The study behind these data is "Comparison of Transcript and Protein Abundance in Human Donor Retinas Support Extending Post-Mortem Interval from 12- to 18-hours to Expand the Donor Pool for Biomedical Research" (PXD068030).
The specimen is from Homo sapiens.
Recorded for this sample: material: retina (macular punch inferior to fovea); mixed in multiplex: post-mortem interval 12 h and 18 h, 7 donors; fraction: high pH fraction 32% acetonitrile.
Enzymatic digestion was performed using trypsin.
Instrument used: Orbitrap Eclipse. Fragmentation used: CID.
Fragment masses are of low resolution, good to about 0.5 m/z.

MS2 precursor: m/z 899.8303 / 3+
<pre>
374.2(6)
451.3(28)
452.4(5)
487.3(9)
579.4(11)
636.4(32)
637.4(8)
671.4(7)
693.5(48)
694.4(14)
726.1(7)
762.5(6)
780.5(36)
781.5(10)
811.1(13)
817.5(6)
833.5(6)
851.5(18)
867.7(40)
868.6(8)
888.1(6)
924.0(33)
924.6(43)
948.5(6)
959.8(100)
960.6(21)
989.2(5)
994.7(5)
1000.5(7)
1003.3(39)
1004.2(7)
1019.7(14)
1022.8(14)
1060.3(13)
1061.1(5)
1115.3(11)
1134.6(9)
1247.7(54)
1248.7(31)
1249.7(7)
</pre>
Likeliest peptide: (tmtpro)-EALQSDWLPFELLASGGQK(tmtpro)
Confidence: 99%
Modified residues: a TMTpro tag on the N-terminus and a TMTpro tag on K19
Molecular formula: C111[13C]14H195N25[15N]4O36
Intensity explained: 80%
Cleavages seen: 11 of 18
Source protein: UBX domain-containing protein 6 (UBXN6, Q9BZV1)
Location: 368-386
Organism: Homo sapiens
Neutral mass: 2696.469 Da
Annotated peaks: 451.3 (y1) | 579.4 (y2) | 636.4 (y3) | 693.5 (y4) | 780.5 (y5) | 851.5 (y6) | 726.1 (y11++) | 948.5 (b6) | 1134.6 (b7) | 1247.7 (b8) | 811.1 (b11++) | 867.7 (b12++) | 924.0 (b13++) | 959.8 (b14++) | 1003.3 (b15++) | 1060.3 (b17++) | 762.5 (y5-H2O) | 487.3 (b2-H2O) | 1022.8 (b16-H2O++) | 1115.3 (b18-H2O++) | 452.4 (y1 iso1) | 637.4 (y3 iso1) | 694.4 (y4 iso1) | 781.5 (y5 iso1) | 1248.7 (b8 iso1)